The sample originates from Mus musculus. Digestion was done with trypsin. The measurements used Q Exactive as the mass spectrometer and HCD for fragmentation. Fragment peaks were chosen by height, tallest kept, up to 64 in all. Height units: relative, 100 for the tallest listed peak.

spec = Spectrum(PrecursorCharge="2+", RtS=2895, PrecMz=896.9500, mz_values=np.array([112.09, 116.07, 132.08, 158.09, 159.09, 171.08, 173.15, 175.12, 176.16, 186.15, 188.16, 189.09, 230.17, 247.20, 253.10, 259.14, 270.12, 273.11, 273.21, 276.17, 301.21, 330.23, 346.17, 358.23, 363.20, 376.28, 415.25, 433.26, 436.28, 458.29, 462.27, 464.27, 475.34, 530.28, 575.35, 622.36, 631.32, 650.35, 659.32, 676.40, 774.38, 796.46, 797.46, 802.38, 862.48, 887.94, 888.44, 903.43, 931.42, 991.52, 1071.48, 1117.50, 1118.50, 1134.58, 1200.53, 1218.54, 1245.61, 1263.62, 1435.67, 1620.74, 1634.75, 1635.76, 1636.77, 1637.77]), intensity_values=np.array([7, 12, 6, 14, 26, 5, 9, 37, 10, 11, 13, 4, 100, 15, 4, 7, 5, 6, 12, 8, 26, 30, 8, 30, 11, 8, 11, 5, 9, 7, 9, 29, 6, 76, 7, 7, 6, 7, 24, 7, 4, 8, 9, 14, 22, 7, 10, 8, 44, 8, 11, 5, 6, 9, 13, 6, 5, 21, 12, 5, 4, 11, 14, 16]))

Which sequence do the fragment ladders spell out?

The precursor m/z of 896.9500 at charge 2+ translates to a neutral mass of 1791.885 Da.

y ladder, starting at 19.018 for water plus a proton, read from the C-terminus:
y1 175.12: +156.10 = R
y2 276.17: +101.05 = T
y3 363.20: +87.03 = S
y4 462.27: +99.07 = V
y5 575.35: +113.08 = L/I
y6 676.40: +101.05 = T
y7 862.48: +186.08 = W
y8 991.52: +129.04 = E
y9 1134.58: +143.06 = E(+14.02)
y10 1263.62: +129.04 = E
y12 1435.67: +172.05 = perhaps D + G (order unknown)
Last y ion to MH+: 357.22 = Q with the terminal +229.16

Reading from the N-terminal end, the b series starts at a proton (1.007):
b1 358.23: +357.22 = Q with the terminal +229.16
b2 415.25: +57.02 = G
b3 530.28: +115.03 = D
b4 659.32: +129.04 = E
b5 802.38: +143.06 = E(+14.02)
b6 931.42: +129.04 = E
b7 1117.50: +186.08 = W
b8 1218.54: +101.04 = T

(tmt)-QGDEE(me)EWTIVSTR matches; calculated mass 1791.884 Da. Note that the steps do not separate L from I.

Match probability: 0.90
Peak labels:
cleaved tag: 230.17
b3: 530.28
b6: 931.42
y1: 175.12
a1: 330.23
b1: 358.23
W immonium: 159.09
b4: 659.32
y7: 862.48
y10: 1263.62
y1-NH3: 158.09
b5: 802.38
b8-H2O: 1200.53
y12: 1435.67
y3: 363.20
b2: 415.25
prec-NH3²⁺: 888.44
y4: 462.27
y9: 1134.58
a6: 903.43
y8: 991.52
y3-NH3: 346.17
y2: 276.17
y2-NH3: 259.14
y6: 676.40
y5: 575.35
R-NH3 immonium: 112.09
prec-H2O²⁺: 887.94
b8: 1218.54
a4: 631.32
b7 M+1: 1118.50
internal-EE(me): 273.11
b7: 1117.50
y10-H2O: 1245.61
internal-ST-H2O: 171.08
internal-ST: 189.09
a5: 774.38